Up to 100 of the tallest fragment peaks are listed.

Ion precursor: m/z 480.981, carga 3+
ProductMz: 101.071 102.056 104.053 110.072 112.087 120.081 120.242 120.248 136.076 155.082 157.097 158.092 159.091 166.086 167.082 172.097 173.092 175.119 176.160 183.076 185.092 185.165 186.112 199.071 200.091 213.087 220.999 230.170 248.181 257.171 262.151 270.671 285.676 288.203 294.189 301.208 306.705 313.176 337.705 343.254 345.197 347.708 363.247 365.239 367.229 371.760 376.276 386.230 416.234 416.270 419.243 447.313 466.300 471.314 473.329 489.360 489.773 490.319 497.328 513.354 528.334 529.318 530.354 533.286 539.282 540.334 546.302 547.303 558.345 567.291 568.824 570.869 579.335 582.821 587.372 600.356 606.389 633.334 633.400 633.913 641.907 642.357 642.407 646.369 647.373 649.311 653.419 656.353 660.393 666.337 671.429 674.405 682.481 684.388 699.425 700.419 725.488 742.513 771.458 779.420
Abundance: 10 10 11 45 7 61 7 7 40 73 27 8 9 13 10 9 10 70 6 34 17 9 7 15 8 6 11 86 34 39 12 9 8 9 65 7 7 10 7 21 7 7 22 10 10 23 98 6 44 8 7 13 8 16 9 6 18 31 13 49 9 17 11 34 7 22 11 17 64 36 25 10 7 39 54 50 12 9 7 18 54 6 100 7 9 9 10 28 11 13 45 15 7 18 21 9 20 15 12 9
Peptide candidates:
* [TMT6plex]-ADIAVPLK[TMT6plex]R (0.99)
Calculated mass: 1439.9230 Da
Share of listed intensity explained: 24%
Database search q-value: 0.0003
Measured neutral mass: 1439.921 Da
Order not shown by the fragments: P6-K8
Explained peaks: immonium R-NH3 = 112.087 | y1-NH3 = 158.092 | y1 = 175.119 | whole tag = 230.170 | b1 = 301.208 | y4-NH3(2+) = 363.247 | y4(2+) = 371.760 | b2 = 416.234 | y7(2+) = 513.354 | b3 = 529.318 | y8(2+) = 570.869 | b4 = 600.356 | b8(2+) = 633.913 | a5 = 671.429 | b5 = 699.425 | y4-NH3 = 725.488 | y4 = 742.513

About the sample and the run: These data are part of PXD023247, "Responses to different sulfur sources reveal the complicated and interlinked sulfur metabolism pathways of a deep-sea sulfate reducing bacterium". Sample origin: Oceanidesulfovibrio marinus. Recorded for this sample: run type: fraction series; strain: CS1; material: cells. Proteins were cut into peptides with trypsin. The fragmentation method was HCD, and the measurements were made on Q Exactive Plus.